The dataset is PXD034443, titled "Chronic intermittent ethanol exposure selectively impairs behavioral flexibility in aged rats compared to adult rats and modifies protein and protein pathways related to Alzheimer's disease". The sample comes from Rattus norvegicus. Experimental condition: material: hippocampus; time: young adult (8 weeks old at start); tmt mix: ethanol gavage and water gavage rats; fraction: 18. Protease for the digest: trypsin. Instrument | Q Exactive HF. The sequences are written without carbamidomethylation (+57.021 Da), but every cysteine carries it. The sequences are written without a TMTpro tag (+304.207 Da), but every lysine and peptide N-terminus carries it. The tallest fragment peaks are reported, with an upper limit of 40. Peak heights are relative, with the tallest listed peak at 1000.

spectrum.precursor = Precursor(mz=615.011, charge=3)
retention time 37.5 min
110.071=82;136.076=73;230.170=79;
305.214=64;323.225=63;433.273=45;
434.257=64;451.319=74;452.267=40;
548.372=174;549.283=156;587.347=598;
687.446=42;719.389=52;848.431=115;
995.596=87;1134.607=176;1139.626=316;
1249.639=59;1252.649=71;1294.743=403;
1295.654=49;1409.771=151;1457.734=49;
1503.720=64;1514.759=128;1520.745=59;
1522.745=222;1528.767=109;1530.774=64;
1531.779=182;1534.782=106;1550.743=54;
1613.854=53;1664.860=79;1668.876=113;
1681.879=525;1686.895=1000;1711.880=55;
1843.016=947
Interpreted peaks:
- 136.08: imm Y
- 305.21: intact tag
- 434.26: b1
- 451.32: y1
- 548.37: y2
- 549.28: b2
- 687.45: y3-NH3
- 719.39: b4
- 848.43: b5
- 995.60: y5
- 1294.74: y8
- 1295.65: b8
- 1409.77: y9
- 1843.02: precursor
Top candidate: EN[+0.9840]GLEYQRPK - 99%
Molecular formula: C69[13C]14H133N17[15N]4O25
Explained intensity: 36%
Bond coverage: 6 of 9
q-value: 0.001
Taxon: Rattus norvegicus
Observed mass: 1842.011 Da